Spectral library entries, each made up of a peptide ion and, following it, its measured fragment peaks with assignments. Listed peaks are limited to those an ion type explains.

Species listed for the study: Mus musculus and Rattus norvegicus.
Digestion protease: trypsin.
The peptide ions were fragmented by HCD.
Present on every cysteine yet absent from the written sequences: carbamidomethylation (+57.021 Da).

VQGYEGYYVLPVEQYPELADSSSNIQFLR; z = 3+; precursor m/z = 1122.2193
136.076	39	immonium Y
169.133	20	internal PV-CO
175.119	32	y1
197.128	24	internal PV
199.107	9	internal PE-CO
227.102	40	internal PE
228.134	14	b2
240.097	8	internal EQ-H2O
258.108	11	internal EQ
288.203	15	y2
326.171	31	internal PVE
340.186	24	internal PEL
350.135	8	internal GYE
411.223	9	internal PELA
435.271	26	y3
454.229	60	internal PVEQ
478.193	8	internal QGYE
526.255	13	internal PELAD
563.330	32	y4
617.291	36	internal PVEQY
676.415	9	y5
788.898	40	y14++
790.453	12	y6
797.340	14	b7
870.436	15	y15++
877.491	25	y7
943.385	8	b8-NH3
960.407	20	b8
964.526	29	y8
965.516	10	y8 M+1
1027.499	7	y26+++
1051.551	51	y9
1059.475	27	b9
1097.038	14	y19++
1154.555	10	b10-H2O
1166.574	59	y10
1172.563	36	b10
1237.614	68	y11
1350.708	23	y12
1479.719	10	y13
1576.793	100	y14
1739.835	9	y15
Confidence in the match: near certain, 99%